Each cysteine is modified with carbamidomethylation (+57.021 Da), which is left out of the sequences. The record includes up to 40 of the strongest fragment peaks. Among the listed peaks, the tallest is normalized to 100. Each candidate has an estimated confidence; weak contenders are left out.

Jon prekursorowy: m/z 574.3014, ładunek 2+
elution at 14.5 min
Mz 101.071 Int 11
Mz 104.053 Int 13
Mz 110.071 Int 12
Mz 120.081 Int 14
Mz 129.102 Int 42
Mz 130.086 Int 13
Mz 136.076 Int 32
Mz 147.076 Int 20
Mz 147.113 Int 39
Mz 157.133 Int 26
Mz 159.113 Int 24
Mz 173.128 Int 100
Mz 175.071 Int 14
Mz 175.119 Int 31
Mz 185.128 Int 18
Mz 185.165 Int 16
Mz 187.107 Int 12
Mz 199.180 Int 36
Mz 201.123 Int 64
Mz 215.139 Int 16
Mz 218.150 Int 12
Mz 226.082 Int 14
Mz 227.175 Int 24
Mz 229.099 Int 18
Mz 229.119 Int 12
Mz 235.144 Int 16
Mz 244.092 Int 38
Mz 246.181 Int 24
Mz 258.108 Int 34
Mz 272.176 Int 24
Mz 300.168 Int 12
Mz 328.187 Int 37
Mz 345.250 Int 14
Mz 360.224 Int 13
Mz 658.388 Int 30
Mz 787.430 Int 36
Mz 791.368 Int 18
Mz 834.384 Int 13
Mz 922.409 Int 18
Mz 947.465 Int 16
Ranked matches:
#1 SSSVEGQIAAAK (confidence 99%)
Mods: none; Molecular formula: C47H82N14O19; Precursor mass error: +0.2 ppm; Matched intensity: 34%; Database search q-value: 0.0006; Residues the ladder does not order: S3-V4, G6-I8
Identified fragments:
ion	m/z
imm(Q)	101.071
y1-H2O	129.102
y1-NH3	130.086
a2	147.076
y1	147.113
b2	175.071
y2-NH3	201.123
y2	218.150
b3-H2O	244.092
y4	360.224
y7	658.388
y8	787.430

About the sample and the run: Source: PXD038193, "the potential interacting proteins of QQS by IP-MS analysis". The biological material was derived from Arabidopsis thaliana. Peptides were generated by digestion with trypsin. Fragment spectra were generated by HCD and measured on LTQ.